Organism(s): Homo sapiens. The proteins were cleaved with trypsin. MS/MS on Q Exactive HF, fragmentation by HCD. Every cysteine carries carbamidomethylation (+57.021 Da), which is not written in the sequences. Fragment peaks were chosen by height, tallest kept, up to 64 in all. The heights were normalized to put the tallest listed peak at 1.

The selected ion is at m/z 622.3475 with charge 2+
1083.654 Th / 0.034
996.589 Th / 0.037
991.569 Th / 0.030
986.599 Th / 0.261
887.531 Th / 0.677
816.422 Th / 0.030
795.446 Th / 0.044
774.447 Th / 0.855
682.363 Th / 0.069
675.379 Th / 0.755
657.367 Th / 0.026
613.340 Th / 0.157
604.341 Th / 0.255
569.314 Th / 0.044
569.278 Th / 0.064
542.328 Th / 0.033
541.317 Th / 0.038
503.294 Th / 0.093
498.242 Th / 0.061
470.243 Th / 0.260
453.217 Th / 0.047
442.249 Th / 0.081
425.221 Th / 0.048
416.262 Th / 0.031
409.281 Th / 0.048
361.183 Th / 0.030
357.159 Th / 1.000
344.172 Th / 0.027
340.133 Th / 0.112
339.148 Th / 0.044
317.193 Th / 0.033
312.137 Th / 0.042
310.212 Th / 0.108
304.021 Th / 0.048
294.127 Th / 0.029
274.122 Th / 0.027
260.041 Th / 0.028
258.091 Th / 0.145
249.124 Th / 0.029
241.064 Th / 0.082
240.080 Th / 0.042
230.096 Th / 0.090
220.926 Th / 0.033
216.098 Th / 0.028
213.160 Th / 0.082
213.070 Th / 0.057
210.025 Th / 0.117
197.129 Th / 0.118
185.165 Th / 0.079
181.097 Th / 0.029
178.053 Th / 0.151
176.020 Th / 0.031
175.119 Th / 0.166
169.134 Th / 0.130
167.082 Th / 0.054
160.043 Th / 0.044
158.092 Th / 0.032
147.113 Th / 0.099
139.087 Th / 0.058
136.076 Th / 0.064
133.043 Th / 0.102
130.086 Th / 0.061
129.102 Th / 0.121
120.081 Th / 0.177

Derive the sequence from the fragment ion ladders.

Charge 2+ and m/z 622.3475 put the neutral mass of the precursor at 1242.680 Da.

y ions, from the C-terminus, starting at water plus a proton (19.018):
y1 175.119: +156.101 = R
y3 317.193: +142.074 = tentatively A + A
y4 416.262: +99.069 = V
y5 503.294: +87.032 = S
y6 604.341: +101.047 = T
y7 675.379: +71.038 = A
y8 774.447: +99.068 = V
y9 887.531: +113.084 = L/I
y10 986.599: +99.068 = V
y11 1083.654: +97.055 = P
Gap from the last y ion to MH+: 160.03 = C(+57.02)

Series: b; read from: N-terminus; start: a proton (1.007):
b2 258.091: +257.084 = a gap consistent with C(+57.02) + P, or E + Q
b3 357.159: +99.068 = V
b4 470.243: +113.084 = L/I
b5 569.314: +99.071 = V

Combined: CPVLVATSV(142.074 Da)R. These steps give only the mass of each gap. Mass does not tell L from I, so L stands for either.

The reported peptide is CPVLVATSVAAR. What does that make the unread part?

AA accounts for the 142.074 gap (calc. 142.074).
Peptide mass: 1242.675 Da (calculated).

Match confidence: very strong, 99%
Assigned peaks: 133.043 is a1+; 158.092 is y1-NH3+; 169.134 is int PV-CO; 175.119 is y1+; 185.165 is int VL-CO; 197.129 is int PV; 213.160 is int VL; 230.096 is a2+; 240.080 is b2-H2O+; 258.091 is b2+; 310.212 is int PVL; 317.193 is y3+; 339.148 is b3-H2O+; 357.159 is b3+; 409.281 is int PVLV; 416.262 is y4+; 442.249 is a4+; 470.243 is b4+; 503.294 is y5+; 541.317 is a5+; 542.328 is y11++; 569.314 is b5+; 604.341 is y6+; 613.340 is prec-H2O++; 657.367 is y7-H2O+; 675.379 is y7+; 774.447 is y8+; 887.531 is y9+; 986.599 is y10+; 1083.654 is y11+